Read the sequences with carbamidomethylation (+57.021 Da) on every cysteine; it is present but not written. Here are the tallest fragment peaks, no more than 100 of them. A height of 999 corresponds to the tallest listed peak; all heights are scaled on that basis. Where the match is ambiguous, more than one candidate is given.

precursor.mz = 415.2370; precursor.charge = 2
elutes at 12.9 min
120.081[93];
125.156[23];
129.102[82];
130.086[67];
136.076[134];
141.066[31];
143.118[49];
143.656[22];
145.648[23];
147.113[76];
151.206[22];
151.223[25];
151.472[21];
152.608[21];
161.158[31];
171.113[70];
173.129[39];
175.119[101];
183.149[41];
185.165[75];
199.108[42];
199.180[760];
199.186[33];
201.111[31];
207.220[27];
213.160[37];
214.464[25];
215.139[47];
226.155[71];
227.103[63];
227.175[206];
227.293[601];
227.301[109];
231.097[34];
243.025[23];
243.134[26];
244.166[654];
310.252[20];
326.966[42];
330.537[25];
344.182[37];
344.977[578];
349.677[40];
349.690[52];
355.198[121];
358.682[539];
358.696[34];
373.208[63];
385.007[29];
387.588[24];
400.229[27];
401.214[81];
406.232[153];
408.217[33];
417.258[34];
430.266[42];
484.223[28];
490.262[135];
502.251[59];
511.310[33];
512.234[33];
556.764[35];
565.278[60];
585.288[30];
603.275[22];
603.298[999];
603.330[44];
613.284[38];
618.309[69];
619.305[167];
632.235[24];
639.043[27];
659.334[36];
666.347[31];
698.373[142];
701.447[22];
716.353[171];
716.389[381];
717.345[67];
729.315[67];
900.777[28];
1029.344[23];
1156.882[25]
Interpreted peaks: [(129.102, "y1-H2O"), (130.086, "y1-NH3"), (147.113, "y1"), (199.108, "int EP-CO"), (199.180, "a2"), (215.139, "int LT"), (226.155, "y2-H2O"), (227.103, "int EP"), (227.175, "b2"), (231.097, "int TE"), (244.166, "y2"), (344.182, "int LTE"), (349.690, "y6-H2O^2"), (355.198, "y3-H2O"), (358.696, "y6^2"), (373.208, "y3"), (406.232, "p-H2O^2"), (502.251, "y4"), (585.288, "y5-H2O"), (603.298, "y5"), (698.373, "y6-H2O"), (716.389, "y6")]
Leading candidate: ILTEEPK
Confidence: 0.99
Molecular formula: C37H64N8O13; Mass error: +0.2 ppm; Source protein: Serum paraoxonase/arylesterase 1 (PON1, P27169); Organism: Homo sapiens; Measured neutral mass: 828.459 Da; Termini: one end was not made by the enzyme

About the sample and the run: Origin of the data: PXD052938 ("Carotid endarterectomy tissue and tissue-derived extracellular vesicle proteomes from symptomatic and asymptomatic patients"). Material from Homo sapiens was analysed. Protease: trypsin. Note that the data were acquired on Orbitrap Exploris 480 with HCD fragmentation.